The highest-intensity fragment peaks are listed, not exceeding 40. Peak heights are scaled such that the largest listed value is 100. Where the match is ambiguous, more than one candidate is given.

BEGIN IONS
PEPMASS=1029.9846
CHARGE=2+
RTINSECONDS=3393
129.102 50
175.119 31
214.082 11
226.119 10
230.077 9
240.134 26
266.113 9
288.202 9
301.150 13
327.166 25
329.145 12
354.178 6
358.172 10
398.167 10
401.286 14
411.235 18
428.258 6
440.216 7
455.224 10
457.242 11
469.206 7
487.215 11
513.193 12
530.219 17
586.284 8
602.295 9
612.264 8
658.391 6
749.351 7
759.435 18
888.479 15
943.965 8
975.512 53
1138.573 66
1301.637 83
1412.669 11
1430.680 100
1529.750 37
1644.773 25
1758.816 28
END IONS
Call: [Carbamyl]-EKNDVEYYSETQELLR (99%)
Mods: carbamylation on the N-terminus
Elemental formula: C88H135N23O34
Precursor error: +0.2 ppm
Explained intensity: 73%
Bond coverage: 14 of 15
Organism: Homo sapiens
Precursor neutral mass: 2057.955 Da
Fragment matches: 1430.680 y11, 1301.637 y10, 1138.573 y9, 975.512 y8, 1529.750 y12, 175.119 y1, 1758.816 y14, 1644.773 y13, 759.435 y6, 530.219 b4, 888.479 y7, 401.286 y3, 301.150 b2, 329.145 int(NDV), 513.193 b4-NH3, 457.242 int(KNDV), 1412.669 y11-H2O, 358.172 int(KND), 398.167 b3-NH3, 230.077 int(ND), 288.202 y2, 943.965 y15(2+), 612.264 b5-NH3, 658.391 y5

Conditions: Taxonomy: Homo sapiens. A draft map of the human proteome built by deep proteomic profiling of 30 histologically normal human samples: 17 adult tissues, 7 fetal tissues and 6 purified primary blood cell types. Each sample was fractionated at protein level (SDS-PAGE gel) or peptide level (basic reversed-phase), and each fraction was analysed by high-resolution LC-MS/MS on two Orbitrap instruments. Sample details: clinical group: histologically normal; time: adult; material: CD4+ T cells; extract: basic reversed-phase peptide fractionation; method: basic reversed-phase fractionation, LTQ Orbitrap Elite; fraction: 22. The proteins underwent trypsin digestion. Note that fragmentation was by HCD.